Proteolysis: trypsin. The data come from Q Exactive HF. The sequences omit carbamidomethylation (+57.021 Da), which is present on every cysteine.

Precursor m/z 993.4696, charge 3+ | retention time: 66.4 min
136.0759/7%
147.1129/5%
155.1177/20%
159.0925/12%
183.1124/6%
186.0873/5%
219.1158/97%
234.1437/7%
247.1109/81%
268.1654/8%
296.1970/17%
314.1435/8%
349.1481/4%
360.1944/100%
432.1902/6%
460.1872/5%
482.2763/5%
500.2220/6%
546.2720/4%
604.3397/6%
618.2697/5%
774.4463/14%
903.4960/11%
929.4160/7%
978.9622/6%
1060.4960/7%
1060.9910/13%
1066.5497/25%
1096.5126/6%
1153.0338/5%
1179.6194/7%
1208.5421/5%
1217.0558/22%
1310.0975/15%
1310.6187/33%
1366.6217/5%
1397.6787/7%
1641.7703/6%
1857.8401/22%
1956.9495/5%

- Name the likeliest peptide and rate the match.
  {"M(+15.99)VIWGANAYVTDEDSMIYEGIRDVSK": "99%"}

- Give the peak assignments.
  [(147.1129, "y1"), (234.1437, "y2"), (604.3397, "y5"), (774.4463, "y7"), (903.4960, "y8"), (1066.5497, "y9"), (1179.6194, "y10"), (1641.7703, "y14"), (1857.8401, "y16"), (929.4160, "y16 2+"), (978.9622, "y17 2+"), (1060.4960, "y18 2+"), (1153.0338, "y20 2+"), (1217.0558, "y22 2+"), (1310.0975, "y23 2+"), (1366.6217, "y24 2+"), (247.1109, "b2"), (360.1944, "b3"), (546.2720, "b4"), (1208.5421, "y22-NH3 2+"), (183.1124, "b2-CH4SO"), (296.1970, "b3-CH4SO"), (482.2763, "b4-CH4SO"), (219.1158, "a2"), (186.0873, "AN internal"), (314.1435, "GANA internal"), (349.1481, "NAY internal"), (136.0759, "Y immonium"), (159.0925, "W immonium"), (1060.9910, "y18 2+ 13C")]

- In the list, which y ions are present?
  y1, y2, y5, y7, y8, y9, y10, y14, y16, y17, y18, y20, y22, y23 and y24.

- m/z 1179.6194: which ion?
  The ion y10 gives the peak at m/z 1179.6194; it corresponds to the last 10 residues (IYEGIRDVSK), charge 1+.

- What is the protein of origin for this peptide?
  Serine hydrolase BPHL (BPHL, Q86WA6), residues 159 to 184.

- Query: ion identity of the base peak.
  What appears at m/z 360.1944 is b3, namely the first 3 residues (MVI), charge 1+.